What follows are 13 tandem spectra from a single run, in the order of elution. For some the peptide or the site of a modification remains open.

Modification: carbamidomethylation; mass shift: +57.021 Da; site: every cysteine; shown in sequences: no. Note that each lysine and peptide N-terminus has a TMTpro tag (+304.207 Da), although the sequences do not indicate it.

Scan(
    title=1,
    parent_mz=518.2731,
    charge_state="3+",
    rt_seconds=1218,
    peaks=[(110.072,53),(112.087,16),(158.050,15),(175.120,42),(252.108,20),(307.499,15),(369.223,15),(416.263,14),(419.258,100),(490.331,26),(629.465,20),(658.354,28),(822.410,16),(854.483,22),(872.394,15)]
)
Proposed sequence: no peptide assigned
Measured neutral mass: 1551.797 Da

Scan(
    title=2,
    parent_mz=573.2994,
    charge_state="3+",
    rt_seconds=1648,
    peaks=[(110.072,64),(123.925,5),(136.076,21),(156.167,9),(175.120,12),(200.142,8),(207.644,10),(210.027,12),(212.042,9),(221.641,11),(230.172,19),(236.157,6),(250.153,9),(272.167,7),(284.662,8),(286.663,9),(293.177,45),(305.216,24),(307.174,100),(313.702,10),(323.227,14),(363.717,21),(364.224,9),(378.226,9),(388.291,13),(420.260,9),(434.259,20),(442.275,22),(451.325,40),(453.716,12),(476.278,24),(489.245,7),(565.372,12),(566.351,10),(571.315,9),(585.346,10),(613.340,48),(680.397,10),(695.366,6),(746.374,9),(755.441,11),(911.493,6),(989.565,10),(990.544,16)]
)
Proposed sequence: none found
Measured neutral mass: 1716.876 Da

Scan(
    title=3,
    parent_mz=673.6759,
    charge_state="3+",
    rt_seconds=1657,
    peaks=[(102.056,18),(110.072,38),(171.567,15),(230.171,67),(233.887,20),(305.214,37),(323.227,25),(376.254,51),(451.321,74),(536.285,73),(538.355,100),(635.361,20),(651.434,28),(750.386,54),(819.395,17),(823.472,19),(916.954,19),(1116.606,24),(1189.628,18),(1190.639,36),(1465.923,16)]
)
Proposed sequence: ACFCDEHTRSK - 75%
Measured neutral mass: 2018.006 Da
Explained peaks:
mz,ion
538.355,y2
451.321,y1
536.285,b2
376.254,b1
110.072,immonium H
305.214,cleaved tag
102.056,immonium E

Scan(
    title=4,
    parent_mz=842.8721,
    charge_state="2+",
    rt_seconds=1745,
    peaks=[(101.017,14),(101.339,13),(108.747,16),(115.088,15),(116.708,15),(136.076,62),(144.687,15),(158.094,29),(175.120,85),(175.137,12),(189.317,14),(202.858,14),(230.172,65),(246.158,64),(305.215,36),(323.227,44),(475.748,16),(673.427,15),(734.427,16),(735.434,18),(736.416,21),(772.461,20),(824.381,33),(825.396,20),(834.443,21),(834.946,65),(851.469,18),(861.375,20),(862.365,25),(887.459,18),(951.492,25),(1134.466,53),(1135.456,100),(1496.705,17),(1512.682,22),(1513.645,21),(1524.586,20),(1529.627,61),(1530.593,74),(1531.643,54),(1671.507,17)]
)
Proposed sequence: MDSGEYYCEAR - 70%
Measured neutral mass: 1683.730 Da
Explained peaks:
mz,ion
175.120,y1
246.158,y2
136.076,immonium Y
1134.466,y9
305.215,cleaved tag
824.381,b5
158.094,y1-NH3

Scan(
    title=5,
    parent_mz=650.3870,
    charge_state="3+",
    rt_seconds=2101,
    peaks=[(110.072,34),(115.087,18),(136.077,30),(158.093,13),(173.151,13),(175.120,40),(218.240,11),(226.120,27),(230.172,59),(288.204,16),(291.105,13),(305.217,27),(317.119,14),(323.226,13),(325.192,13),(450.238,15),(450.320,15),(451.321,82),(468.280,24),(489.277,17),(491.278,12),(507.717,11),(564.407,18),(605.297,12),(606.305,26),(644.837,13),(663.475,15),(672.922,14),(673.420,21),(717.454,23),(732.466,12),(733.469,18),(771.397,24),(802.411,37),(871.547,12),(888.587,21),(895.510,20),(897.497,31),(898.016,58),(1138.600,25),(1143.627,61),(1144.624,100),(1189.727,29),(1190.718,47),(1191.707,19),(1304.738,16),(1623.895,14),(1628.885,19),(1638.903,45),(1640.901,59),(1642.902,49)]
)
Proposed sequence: unidentified
Measured neutral mass: 1948.139 Da

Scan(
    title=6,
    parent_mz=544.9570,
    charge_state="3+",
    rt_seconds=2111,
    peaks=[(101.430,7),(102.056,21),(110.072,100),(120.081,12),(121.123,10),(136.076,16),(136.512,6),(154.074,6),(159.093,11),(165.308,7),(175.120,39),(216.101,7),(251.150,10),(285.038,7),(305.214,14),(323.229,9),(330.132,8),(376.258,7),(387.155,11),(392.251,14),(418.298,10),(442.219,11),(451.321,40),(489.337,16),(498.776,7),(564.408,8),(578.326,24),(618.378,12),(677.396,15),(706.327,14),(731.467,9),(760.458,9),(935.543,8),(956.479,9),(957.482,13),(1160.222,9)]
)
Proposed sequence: SWVLHECLER - 60%
Measured neutral mass: 1631.849 Da
Explained peaks:
mz,ion
110.072,immonium H
175.120,y1
578.326,b2
102.056,immonium E
677.396,b3
392.251,b1
706.327,y5
305.214,cleaved tag
159.093,immonium W
251.150,internal-LH
956.479,y7

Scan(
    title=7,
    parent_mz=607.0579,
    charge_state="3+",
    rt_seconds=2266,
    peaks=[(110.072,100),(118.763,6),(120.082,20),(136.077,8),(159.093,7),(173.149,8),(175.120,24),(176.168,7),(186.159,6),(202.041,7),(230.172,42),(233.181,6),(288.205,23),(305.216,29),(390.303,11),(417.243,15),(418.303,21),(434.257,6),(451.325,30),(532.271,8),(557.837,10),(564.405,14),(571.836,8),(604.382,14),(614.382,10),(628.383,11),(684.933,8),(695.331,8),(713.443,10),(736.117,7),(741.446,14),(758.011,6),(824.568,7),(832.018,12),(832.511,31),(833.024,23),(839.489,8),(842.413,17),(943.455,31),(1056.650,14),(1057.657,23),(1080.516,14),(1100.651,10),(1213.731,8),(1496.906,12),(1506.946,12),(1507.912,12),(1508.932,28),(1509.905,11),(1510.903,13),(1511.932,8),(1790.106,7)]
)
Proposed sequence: EKEFLLK - 75%
Measured neutral mass: 1818.152 Da
Explained peaks:
mz,ion
451.325,y1
305.216,cleaved tag
120.082,immonium F
564.405,y2
628.383,b5^2
571.836,b4^2
684.933,b6^2
824.568,y4
434.257,b1

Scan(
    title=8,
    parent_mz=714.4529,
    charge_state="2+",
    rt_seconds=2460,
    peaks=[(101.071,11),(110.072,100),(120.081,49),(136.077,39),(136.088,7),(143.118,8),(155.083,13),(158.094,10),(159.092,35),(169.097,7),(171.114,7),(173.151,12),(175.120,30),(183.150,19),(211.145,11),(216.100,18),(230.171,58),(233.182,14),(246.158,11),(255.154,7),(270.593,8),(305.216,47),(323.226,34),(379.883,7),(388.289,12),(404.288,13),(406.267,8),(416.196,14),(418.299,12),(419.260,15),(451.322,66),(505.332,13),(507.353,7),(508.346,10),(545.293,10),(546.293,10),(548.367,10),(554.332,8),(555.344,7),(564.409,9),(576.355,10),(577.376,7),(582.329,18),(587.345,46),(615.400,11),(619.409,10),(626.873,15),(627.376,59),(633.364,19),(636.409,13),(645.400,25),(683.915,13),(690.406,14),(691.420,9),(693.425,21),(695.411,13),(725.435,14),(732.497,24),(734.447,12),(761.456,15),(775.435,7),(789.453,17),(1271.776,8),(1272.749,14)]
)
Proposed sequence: unknown
Measured neutral mass: 1426.891 Da

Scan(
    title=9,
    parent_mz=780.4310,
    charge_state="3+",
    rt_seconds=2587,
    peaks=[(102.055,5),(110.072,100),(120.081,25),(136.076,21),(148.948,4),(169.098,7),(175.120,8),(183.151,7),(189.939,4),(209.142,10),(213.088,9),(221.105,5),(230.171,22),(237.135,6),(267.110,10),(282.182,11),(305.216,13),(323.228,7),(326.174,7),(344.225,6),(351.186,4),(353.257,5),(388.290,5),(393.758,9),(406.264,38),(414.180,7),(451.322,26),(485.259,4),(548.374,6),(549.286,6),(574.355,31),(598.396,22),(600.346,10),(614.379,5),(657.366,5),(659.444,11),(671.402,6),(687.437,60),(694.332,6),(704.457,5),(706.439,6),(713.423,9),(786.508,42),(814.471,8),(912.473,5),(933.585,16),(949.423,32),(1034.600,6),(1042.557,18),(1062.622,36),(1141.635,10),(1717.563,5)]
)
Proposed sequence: not identified
Measured neutral mass: 2338.271 Da

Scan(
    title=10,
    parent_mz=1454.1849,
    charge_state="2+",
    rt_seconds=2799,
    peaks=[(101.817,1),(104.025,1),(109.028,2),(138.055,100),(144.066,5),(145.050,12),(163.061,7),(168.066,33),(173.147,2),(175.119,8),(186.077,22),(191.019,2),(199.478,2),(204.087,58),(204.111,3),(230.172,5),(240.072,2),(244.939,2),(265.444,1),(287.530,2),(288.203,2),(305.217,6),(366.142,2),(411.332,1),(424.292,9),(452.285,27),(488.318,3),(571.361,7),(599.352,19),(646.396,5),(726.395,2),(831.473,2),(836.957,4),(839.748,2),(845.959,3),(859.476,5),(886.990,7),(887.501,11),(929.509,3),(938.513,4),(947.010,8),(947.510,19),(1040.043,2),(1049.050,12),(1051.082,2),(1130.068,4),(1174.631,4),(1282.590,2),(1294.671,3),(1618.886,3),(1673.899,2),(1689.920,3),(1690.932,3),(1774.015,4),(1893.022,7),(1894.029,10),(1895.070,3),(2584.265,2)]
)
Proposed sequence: none found
Measured neutral mass: 2906.355 Da

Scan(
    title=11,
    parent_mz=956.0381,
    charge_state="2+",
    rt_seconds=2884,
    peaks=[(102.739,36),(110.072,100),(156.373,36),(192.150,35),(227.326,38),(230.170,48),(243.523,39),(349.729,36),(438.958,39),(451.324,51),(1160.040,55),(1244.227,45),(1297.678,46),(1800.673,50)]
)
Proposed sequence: no confident match
Measured neutral mass: 1910.062 Da

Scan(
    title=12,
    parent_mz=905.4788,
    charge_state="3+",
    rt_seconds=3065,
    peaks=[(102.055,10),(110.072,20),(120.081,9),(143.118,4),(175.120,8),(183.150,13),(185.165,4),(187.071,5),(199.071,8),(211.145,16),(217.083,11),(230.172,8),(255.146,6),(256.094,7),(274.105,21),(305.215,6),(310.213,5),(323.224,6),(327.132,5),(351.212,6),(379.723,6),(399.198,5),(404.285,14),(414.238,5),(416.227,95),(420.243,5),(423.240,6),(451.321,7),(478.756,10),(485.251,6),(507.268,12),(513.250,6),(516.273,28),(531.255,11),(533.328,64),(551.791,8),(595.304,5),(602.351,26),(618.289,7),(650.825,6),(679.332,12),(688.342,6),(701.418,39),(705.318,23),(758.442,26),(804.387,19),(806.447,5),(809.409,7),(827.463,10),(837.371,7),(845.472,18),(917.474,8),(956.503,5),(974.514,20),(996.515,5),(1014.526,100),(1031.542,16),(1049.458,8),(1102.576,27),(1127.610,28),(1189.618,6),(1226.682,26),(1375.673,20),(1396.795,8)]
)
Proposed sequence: unknown
Measured neutral mass: 2713.415 Da

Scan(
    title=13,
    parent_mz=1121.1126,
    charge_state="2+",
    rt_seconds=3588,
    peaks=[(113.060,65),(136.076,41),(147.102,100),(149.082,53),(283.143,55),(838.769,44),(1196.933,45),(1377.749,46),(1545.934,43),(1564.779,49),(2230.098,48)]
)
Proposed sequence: unidentified
Measured neutral mass: 2240.211 Da

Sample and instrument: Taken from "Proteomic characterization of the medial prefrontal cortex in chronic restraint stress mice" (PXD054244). The sample derives from Mus musculus. The sample: material: medial prefrontal cortex. Enzyme: trypsin. Note that the instrument was Orbitrap Fusion Lumos.